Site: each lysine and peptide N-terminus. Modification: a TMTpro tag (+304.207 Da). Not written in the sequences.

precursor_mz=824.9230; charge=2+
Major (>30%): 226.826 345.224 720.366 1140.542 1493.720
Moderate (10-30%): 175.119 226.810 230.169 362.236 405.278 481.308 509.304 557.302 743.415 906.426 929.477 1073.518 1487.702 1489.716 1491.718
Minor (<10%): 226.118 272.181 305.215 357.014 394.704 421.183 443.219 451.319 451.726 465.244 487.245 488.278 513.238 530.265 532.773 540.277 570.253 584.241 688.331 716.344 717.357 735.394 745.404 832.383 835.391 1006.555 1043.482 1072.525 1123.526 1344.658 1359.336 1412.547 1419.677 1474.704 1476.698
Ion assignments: 175.12 [y1 +R]; 345.22 [y3 +AV]; 557.30 [y5 +PD]; 720.37 [y6 +Y]; 835.39 [y7 +D]; 906.43 [y8 +A]; 1043.48 [y9 +H]; 1140.54 [y10 +P]; 362.24 [b1 +G]; 509.30 [b2 +F]; 743.42 [b4 +PH]; 929.48 [b6 +AD]; 465.24 [b6++]; 688.33 [b10++]; 540.28 [y5-NH3]; 513.24 [y9-H2O++]; 481.31 [a2]; 421.18 [internal PHAD]; 584.24 [internal PHADY]; 305.22 [tag ion]
Sequence: GFPHADYPDAVR (prob. 0.99)
Mods: only the fixed ones
Elemental formula: C69[13C]7H110N18[15N]2O21
Monoisotopic mass: 1647.8330 Da
Precursor mass error: -0.9 ppm
Intensity explained: 49%
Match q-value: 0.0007
Precursor neutral mass: 1647.831 Da
Residues whose order the peaks leave open: P8-D9

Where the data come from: Digestion was done with trypsin. Measurements were performed with Orbitrap Fusion Lumos as the instrument.